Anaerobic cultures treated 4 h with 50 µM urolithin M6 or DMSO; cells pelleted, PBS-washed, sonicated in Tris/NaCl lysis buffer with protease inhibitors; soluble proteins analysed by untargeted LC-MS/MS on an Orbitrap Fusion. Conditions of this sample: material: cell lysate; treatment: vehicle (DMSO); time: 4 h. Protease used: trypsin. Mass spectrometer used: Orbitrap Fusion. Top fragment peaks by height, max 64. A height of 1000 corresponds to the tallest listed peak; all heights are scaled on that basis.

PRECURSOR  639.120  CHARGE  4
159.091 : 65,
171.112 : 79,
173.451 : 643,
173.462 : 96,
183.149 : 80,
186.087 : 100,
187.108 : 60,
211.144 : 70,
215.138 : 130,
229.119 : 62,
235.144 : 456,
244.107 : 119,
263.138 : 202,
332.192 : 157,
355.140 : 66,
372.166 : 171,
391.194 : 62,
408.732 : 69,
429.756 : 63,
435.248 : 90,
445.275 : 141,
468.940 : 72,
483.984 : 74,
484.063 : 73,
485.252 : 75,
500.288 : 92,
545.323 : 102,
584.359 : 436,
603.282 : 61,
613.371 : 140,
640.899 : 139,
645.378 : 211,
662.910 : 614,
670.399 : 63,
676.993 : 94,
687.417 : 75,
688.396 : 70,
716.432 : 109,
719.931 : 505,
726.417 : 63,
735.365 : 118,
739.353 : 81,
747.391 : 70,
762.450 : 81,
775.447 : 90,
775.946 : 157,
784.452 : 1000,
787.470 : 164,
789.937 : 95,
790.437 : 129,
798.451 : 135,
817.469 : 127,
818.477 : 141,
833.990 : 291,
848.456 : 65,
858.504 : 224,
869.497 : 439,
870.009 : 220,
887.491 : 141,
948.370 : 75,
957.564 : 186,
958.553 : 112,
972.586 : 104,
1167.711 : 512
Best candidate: EIKFLGQAVENPVRPFVAILGGAK (confidence 90%)
Modifications: none | Monoisotopic mass: 2552.4479 Da | Cleavages seen: 9 of 23 | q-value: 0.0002 | Precursor neutral mass: 2552.451 Da
Matched peaks:
159.091 : 65 ?,
171.112 : 79 internal LG,
173.451 : 643 ?,
173.462 : 96 ?,
183.149 : 80 ?,
186.087 : 100 internal GQ,
187.108 : 60 ?,
211.144 : 70 ?,
215.138 : 130 a2,
229.119 : 62 internal VE,
235.144 : 456 ?,
244.107 : 119 ?,
263.138 : 202 ?,
332.192 : 157 y4,
355.140 : 66 ?,
372.166 : 171 ?,
391.194 : 62 ?,
408.732 : 69 b7 2+,
429.756 : 63 y9-NH3 2+,
435.248 : 90 b8-H2O 2+,
445.275 : 141 y5,
468.940 : 72 ?,
483.984 : 74 ?,
484.063 : 73 ?,
485.252 : 75 ?,
500.288 : 92 b4-H2O,
545.323 : 102 ?,
584.359 : 436 ?,
603.282 : 61 ?,
613.371 : 140 b5-H2O,
640.899 : 139 ?,
645.378 : 211 ?,
662.910 : 614 y13 2+,
670.399 : 63 b6-H2O,
676.993 : 94 ?,
687.417 : 75 ?,
688.396 : 70 b6,
716.432 : 109 ?,
719.931 : 505 y14 2+,
726.417 : 63 ?,
735.365 : 118 ?,
739.353 : 81 ?,
747.391 : 70 ?,
762.450 : 81 ?,
775.447 : 90 y15-H2O 2+,
775.946 : 157 y15-NH3 2+,
784.452 : 1000 y15 2+,
787.470 : 164 ?,
789.937 : 95 ?,
790.437 : 129 ?,
798.451 : 135 b7-H2O,
817.469 : 127 ?,
818.477 : 141 ?,
833.990 : 291 y16 2+,
848.456 : 65 ?,
858.504 : 224 y9-NH3,
869.497 : 439 y17 2+,
870.009 : 220 ?,
887.491 : 141 b8,
948.370 : 75 ?,
957.564 : 186 ?,
958.553 : 112 ?,
972.586 : 104 y10,
1167.711 : 512 ?